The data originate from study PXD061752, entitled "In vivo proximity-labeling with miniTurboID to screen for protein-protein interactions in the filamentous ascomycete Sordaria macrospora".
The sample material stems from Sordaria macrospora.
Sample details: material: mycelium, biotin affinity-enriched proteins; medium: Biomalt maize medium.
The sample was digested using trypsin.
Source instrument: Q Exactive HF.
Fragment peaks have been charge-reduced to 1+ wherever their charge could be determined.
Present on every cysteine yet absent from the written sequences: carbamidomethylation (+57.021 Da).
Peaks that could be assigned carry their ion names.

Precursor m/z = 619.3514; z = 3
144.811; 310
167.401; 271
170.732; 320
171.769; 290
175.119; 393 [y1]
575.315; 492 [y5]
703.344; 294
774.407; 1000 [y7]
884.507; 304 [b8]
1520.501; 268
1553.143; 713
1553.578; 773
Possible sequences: {"KGFQLPVNVVAQADLTR": "90%"}
Modified residues: none; Elemental formula: C83H138N24O24; Monoisotopic mass: 1855.0316 Da; Matched intensity: 40%; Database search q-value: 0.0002; Protein match: Large ribosomal subunit protein uL4 C-terminal domain-containing protein (SMACR_02606, A0A8S9A057); Protein positions: 271-287; Species: Sordaria macrospora; Neutral mass: 1855.032 Da